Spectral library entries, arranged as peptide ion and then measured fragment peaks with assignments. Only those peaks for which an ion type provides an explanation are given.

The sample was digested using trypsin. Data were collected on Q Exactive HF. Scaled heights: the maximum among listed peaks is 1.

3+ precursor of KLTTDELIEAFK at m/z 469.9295
801.433 | 0.178 <b7> / 783.421 | 0.052 <b7-H2O> / 773.440 | 0.070 <a7> / 720.426 | 0.106 <y6> / 688.348 | 0.339 <b6> /
670.338 | 0.098 <b6-H2O> / 660.352 | 0.093 <a6> / 607.343 | 0.493 <y5> / 559.306 | 0.217 <b5> / 494.259 | 0.503 <y4> /
476.248 | 0.221 <y4-H2O> / 447.169 | 0.093 <int TTDE> / 426.271 | 0.052 <b4-H2O> / 365.217 | 0.314 <y3> / 343.232 | 0.072 <b3> /
314.170 | 0.172 <int IEA> / 294.180 | 0.356 <y2> / 276.169 | 0.072 <y2-H2O> / 245.076 | 0.050 <int DE> / 243.133 | 0.232 <int EL> /
242.186 | 0.074 <b2> / 227.174 | 0.125 <int LI> / 215.138 | 0.129 <int LT> / 201.087 | 0.106 <int EA> / 199.180 | 0.151 <int LI-CO> /
197.128 | 0.056 <int LT-H2O> / 147.112 | 0.395 <y1> / 130.086 | 0.206 <y1-NH3> / 129.102 | 0.577 <y1-H2O> / 120.080 | 1.000 <imm. F> /
102.055 | 0.225 <imm. E>
Est. probability: 99%